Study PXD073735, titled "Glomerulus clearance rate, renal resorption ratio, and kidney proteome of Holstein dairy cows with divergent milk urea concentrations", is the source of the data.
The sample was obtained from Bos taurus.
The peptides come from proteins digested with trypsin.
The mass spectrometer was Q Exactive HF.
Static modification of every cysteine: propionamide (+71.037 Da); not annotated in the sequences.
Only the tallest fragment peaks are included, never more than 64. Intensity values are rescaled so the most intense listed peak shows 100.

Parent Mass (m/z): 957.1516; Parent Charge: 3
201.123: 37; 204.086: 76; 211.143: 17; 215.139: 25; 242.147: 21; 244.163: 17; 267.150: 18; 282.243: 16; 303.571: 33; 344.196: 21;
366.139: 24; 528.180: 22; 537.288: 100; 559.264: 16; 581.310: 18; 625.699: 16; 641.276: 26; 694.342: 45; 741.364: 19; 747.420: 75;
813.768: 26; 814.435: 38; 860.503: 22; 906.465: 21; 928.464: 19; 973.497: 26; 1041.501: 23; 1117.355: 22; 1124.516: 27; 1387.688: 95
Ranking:
* LTFFNSTLSTAGLEPEGEDLPIPGAHR: 0.90
PTMs: none; Chemical formula: C128H197N33O42; Calculated monoisotopic mass: 2868.4294 Da; Mass error: +1.2 ppm; Explained intensity: 57%; From protein: 10-formyltetrahydrofolate dehydrogenase (ALDH1L1, E1BMG9); Protein's organism: Bos taurus; Residues whose order the peaks leave open: L1-T2, F3-L8, S9-E14, P15-E16, G17-D19, P21-I22, P23-R27
Fragment matches:
201.123 → int. LS
211.143 → int. LP
215.139 → b2
242.147 → int. AGL
344.196 → b3-H2O
537.288 → y5
581.310 → y11++
641.276 → int. PEGEDL
694.342 → y13++
747.420 → y7
860.503 → y8
906.465 → b8-H2O
973.497 → y19++
1387.688 → y13